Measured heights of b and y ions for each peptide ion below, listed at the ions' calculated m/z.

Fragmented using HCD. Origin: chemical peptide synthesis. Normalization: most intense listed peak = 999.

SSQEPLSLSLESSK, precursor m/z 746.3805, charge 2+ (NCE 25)
(175.071 10) b2
(303.130 80) b3
(321.177 40) y3
(432.173 260) b4
(450.219 30) y4
(530.798 120) y10++
(563.304 20) y5
(595.319 10) y11++
(642.309 10) b6
(650.336 210) y6
(659.348 60) y12++
(763.420 60) y7
(842.425 10) b8
(850.452 130) y8
(963.536 40) y9
(1060.589 999) y10
(1189.631 190) y11

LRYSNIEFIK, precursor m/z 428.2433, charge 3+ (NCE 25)
(147.113 240) y1
(204.136 30) y3++
(260.197 140) y2
(260.648 20) b4++
(270.192 60) b2
(317.669 80) b5++
(325.200 70) y5++
(374.211 30) b6++
(407.265 539) y3
(433.256 50) b3
(520.288 160) b4
(536.308 819) y4
(585.319 30) y9++
(634.331 999) b5
(649.392 180) y5
(747.415 150) b6
(763.435 30) y6
(876.457 30) b7
(1023.526 20) b8

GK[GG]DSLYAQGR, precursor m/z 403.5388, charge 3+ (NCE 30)
(175.119 120) y1
(216.122 20) y4++
(232.140 170) y2
(297.653 40) y5++
(300.167 60) b2
(360.199 460) y3
(415.194 80) b3
(431.236 999) y4
(489.238 10) b8++
(502.226 80) b4
(594.299 679) y5
(615.310 190) b5
(707.383 60) y6
(778.373 40) b6

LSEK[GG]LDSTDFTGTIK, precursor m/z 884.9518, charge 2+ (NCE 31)
(147.113 100) y1
(201.123 60) b2
(260.197 90) y2
(361.245 50) y3
(418.266 180) y4
(519.314 140) y5
(572.304 290) b4
(599.304 40) y11++
(666.382 200) y6
(685.388 140) b5
(720.372 160) y12++
(781.409 110) y7
(784.894 90) y13++
(800.415 90) b6
(828.410 210) y14++
(882.457 200) y8
(969.489 380) y9
(1084.516 999) y10
(1197.600 709) y11
(1439.738 80) y12
(1509.707 50) b13

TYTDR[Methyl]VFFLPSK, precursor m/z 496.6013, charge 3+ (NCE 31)
(147.113 110) y1
(234.145 90) y2
(265.118 90) b2
(331.198 609) y3
(444.282 60) y4
(504.305 70) y8++
(561.819 70) y9++
(591.350 50) y5
(612.343 999) y10++
(651.310 20) b5
(693.874 200) y11++
(738.419 30) y6
(750.378 20) b6
(837.487 10) y7
(897.446 10) b7
(1044.515 20) b8